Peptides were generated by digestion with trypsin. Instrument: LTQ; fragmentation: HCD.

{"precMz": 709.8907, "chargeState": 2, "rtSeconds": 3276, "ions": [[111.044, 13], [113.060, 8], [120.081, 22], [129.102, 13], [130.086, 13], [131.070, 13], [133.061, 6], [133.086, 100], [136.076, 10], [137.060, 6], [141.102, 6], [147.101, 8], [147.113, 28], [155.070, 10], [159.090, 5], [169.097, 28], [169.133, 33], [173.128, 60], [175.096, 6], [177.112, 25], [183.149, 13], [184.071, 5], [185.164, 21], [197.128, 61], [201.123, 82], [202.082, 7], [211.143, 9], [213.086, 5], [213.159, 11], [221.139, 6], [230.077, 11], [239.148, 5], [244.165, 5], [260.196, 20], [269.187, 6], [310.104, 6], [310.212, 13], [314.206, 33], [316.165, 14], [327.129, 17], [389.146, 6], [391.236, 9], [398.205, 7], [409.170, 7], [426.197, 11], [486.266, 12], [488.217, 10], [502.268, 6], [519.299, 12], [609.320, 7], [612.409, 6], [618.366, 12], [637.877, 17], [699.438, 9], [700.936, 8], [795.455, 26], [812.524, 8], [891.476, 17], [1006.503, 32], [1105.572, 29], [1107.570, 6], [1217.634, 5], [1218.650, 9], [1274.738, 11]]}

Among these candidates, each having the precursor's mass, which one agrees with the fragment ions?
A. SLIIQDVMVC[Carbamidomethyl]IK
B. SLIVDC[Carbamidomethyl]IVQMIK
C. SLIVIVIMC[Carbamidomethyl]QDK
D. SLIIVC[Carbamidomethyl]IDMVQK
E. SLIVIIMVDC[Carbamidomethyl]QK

SLIVDC[Carbamidomethyl]IVQMIK, option B. Matched b and y ions per candidate: 7 for A, 11 for B, 6 for C, 5 for D and 6 for E.

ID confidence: near certain
Peaks accounted for:
147.113,y1
260.196,y2
391.236,y3
519.299,y4
618.366,y5
891.476,y7
1006.503,y8
1105.572,y9
1218.650,y10
201.123,b2
314.206,b3
129.102,y1-H2O
130.086,y1-NH3
502.268,y4-NH3
173.128,a2
389.146,int. DC[Carbamidomethyl]I
488.217,int. IVDC[Carbamidomethyl]
Likely interfering peptide: NDPVIPAFPDLHLSPAAILK/3 at m/z 710.07, with b2 230.077, b3 327.129, b4 426.197, y6 612.409, y7 699.438, y8 812.524, y12 1274.738